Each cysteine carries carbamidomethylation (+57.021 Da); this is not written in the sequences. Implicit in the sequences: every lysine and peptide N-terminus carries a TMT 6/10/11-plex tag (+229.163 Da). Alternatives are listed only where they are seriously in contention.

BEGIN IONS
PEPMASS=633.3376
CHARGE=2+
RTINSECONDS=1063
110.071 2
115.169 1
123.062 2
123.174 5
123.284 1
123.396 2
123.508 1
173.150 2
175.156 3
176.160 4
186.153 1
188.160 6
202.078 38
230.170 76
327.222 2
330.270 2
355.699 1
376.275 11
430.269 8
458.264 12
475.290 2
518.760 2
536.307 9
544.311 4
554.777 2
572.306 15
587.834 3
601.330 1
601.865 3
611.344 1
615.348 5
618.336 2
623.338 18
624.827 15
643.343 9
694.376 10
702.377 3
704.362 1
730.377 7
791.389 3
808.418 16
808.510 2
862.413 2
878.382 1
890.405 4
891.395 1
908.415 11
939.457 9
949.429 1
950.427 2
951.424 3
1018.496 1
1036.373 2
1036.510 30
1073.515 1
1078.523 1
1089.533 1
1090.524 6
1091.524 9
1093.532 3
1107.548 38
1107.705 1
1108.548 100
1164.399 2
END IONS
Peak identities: y1 = 376.28, y2 = 536.31, y3 = 623.34, y4 = 694.38, y5 = 808.42, y6 = 939.46, b1 = 327.22, b2 = 458.26, b3 = 572.31, b4 = 643.34, b5 = 730.38, b6 = 890.41, y5-NH3 = 791.39, a2 = 430.27, a3 = 544.31, a4 = 615.35, a5 = 702.38, a6 = 862.41, parent-NH3++ = 624.83, intact tag = 230.17
Peptide matches:
  PMNASCK - almost certain, 99%
Formula: C47[13C]8H94N12[15N]2O15S2; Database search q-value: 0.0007; Observed mass: 1264.661 Da

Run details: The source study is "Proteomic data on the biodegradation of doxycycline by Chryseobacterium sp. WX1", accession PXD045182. The biological material was derived from Chryseobacterium sp. P567. Recorded for this sample: strain: WX1; material: cells; time: 24 h; medium: doxycycline degradation medium. The peptides result from digestion with trypsin. Which instrument and fragmentation? Orbitrap Exploris 480 and HCD.